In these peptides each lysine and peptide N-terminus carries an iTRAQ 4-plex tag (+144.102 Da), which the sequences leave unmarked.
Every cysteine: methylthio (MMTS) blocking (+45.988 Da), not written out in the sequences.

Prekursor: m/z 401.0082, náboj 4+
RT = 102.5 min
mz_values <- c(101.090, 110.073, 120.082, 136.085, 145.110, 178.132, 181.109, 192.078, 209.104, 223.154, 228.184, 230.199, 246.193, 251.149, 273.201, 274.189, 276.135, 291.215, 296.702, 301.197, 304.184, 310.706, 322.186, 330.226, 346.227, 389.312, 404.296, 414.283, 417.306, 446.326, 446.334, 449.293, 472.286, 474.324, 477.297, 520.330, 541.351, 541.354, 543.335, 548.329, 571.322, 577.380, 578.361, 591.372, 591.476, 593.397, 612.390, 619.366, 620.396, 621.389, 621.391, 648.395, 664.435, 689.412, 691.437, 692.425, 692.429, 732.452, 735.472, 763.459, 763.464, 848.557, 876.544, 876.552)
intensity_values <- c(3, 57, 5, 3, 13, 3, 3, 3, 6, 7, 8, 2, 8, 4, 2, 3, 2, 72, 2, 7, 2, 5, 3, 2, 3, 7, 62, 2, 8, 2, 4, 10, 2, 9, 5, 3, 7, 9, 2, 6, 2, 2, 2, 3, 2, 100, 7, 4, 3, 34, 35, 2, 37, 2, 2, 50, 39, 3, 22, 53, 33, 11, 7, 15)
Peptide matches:
* KGFAALIAHLK (0.99)
Calculated mass: 1600.0190 Da | Mass error: -9.5 ppm | Bond coverage: 10 of 10 | Protein: Hopanoid biosynthesis protein HpnM (DN052_15240, A0A2W1KL00) | Residues: 199-209 | Residues whose order the peaks leave open: none
Annotated peaks: 291.215 = y1, 404.296 = y2, 541.354 = y3, 612.390 = y4, 417.306 = b1, 474.324 = b2, 621.391 = b3, 692.429 = b4, 763.464 = b5, 876.552 = b6, 273.201 = y1-H2O, 274.189 = y1-NH3, 389.312 = a1, 446.334 = a2, 593.397 = a3, 664.435 = a4, 735.472 = a5, 848.557 = a6, 223.154 = int(HL-CO), 251.149 = int(HL), 276.135 = int(GFA), 322.186 = int(IAH), 110.073 = imm(H), 120.082 = imm(F), 145.110 = tag ion

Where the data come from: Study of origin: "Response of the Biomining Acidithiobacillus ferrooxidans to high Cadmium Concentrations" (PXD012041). Sample: Acidithiobacillus ferrooxidans ATCC 53993. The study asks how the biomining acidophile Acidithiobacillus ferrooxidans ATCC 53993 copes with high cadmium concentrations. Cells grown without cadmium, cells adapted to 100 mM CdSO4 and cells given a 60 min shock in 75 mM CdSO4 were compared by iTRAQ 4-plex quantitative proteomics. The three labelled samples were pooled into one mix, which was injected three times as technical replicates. Sample conditions: strain: ATCC 53993; material: cells; itraq mix: control (114), adapted to 100 mM CdSO4 (115), 60 min shock in 75 mM CdSO4 (116). The digest was prepared with trypsin. Note that the instrument was TripleTOF 5600.